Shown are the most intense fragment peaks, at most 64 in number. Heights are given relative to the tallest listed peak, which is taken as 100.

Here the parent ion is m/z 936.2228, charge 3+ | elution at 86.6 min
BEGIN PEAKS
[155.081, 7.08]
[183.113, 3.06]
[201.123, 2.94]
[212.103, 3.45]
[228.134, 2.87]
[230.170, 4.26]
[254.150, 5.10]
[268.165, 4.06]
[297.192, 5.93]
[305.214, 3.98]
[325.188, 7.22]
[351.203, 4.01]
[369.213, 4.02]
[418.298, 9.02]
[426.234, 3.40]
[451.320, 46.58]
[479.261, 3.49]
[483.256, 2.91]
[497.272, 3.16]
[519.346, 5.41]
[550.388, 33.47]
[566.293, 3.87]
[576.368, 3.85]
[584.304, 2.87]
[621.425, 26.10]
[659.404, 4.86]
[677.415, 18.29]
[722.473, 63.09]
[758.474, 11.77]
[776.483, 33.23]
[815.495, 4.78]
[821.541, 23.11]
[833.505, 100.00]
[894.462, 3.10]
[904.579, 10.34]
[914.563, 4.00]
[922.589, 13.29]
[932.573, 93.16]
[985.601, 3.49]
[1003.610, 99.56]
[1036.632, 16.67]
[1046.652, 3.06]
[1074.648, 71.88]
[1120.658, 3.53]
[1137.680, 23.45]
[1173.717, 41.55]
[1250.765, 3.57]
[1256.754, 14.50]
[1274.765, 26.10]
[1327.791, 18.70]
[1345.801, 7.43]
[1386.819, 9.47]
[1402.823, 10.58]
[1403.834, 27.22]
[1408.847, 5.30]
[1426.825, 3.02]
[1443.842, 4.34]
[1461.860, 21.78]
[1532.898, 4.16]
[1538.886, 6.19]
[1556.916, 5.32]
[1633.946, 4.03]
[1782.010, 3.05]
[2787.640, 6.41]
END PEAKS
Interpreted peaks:
- internal GP, 155.081
- internal TV-H2O, 183.113
- internal TV, 201.123
- internal GPG, 212.103
- internal GVA, 228.134
- internal PGL, 268.165
- cleaved tag, 305.214
- internal GPGL, 325.188
- internal PGLT, 369.213
- b1, 418.298
- y1, 451.320
- internal PGLTN, 483.256
- b2, 519.346
- y2, 550.388
- b3, 576.368
- internal PGLTNT, 584.304
- y3, 621.425
- b4-H2O, 659.404
- b4, 677.415
- y4, 722.473
- b5-H2O, 758.474
- b5, 776.483
- b6-H2O, 815.495
- y5, 821.541
- b6, 833.505
- y6-H2O, 904.579
- b7-H2O, 914.563
- y6, 922.589
- b7, 932.573
- b8-H2O, 985.601
- b8, 1003.610
- y7, 1036.632
- a9, 1046.652
- b9, 1074.648
- y8-NH3, 1120.658
- y8, 1137.680
- b10, 1173.717
- y9, 1250.765
- b11-H2O, 1256.754
- b11, 1274.765
- b12-H2O, 1327.791
- b12, 1345.801
- y11-H2O, 1386.819
- b13, 1402.823
- precursor²⁺, 1403.834
- y12-H2O, 1443.842
- y12, 1461.860
- y13, 1532.898
- b15-H2O, 1538.886
- y14, 1633.946
Candidates, best first:
1) (tmtpro)-LTGTVGVAAVTAGPGLTNTVTAVK(tmtpro) | 99%
Mods: a TMTpro tag on the N-terminus and a TMTpro tag on K24
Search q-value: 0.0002
Protein match: 2-hydroxyacyl-CoA lyase 2 (Ilvbl, A6K931)
Species: Rattus norvegicus
Observed mass: 2805.647 Da
Order not fixed by the main ion series: P14-G15

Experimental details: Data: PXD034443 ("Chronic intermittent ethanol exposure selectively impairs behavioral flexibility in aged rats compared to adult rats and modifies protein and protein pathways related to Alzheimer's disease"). Sample origin: Rattus norvegicus. Sample details: material: hippocampus; time: young adult (8 weeks old at start); tmt mix: ethanol gavage and water gavage rats; fraction: 17. Proteins were cut into peptides with trypsin. Which instrument? Q Exactive HF.